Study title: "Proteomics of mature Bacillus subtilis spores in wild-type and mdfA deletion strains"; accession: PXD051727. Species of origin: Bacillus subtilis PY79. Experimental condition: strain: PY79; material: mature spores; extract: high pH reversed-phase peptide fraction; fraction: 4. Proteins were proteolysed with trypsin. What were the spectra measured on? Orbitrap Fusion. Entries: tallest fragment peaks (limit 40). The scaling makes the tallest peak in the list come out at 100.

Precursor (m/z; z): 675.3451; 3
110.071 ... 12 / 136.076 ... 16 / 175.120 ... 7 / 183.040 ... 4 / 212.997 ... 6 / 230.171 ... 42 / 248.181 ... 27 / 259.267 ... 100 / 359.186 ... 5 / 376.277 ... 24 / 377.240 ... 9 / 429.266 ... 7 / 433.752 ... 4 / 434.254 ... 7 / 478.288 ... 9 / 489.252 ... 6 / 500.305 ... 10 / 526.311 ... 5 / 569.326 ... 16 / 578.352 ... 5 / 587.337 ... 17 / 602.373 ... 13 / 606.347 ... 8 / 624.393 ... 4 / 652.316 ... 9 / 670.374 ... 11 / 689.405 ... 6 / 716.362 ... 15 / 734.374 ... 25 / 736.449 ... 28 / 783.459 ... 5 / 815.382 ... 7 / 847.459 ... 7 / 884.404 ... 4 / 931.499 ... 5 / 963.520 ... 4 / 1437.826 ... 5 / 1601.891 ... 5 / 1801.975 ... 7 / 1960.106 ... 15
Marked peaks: nothing assigned
Ranking: not identified
Precursor neutral mass: 2023.013 Da